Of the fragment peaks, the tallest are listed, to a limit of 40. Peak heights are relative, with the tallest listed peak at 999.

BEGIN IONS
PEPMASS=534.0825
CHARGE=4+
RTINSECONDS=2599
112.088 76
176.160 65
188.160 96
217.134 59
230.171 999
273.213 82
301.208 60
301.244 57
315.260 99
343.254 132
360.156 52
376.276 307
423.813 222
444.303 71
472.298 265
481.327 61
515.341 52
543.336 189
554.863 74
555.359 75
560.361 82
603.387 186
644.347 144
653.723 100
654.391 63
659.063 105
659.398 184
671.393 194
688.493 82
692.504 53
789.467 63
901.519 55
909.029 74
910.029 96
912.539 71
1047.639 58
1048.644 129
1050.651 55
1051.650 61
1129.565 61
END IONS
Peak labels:
m/z 376.28: y(1)
m/z 423.81: y(3)++
m/z 481.33: y(4)++
m/z 554.86: y(5)++
m/z 603.39: y(6)++
m/z 343.25: b(1)
m/z 472.30: b(2)
m/z 543.34: b(3)
m/z 671.39: b(4)
m/z 644.35: b(9)++
m/z 315.26: a(1)
m/z 444.30: a(2)
m/z 515.34: a(3)
m/z 360.16: int PFD
m/z 112.09: imm R-NH3
m/z 230.17: intact tag
Call: [TMT6plex]-LEAQTRPFDLK[TMT6plex]K[TMT6plex] (99%)
Theoretical neutral mass: 2132.2926 Da
Mass error: +3.9 ppm
Protein: Myosin-7 (Myh7, Q91Z83)
Location: 24-35
Taxon: Mus musculus
Measured neutral mass: 2132.301 Da

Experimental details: Sample from Mus musculus. Experimental condition: material: skeletal muscle. The protein sample was treated with trypsin for digestion. Mass spectrometer used: Q Exactive HF.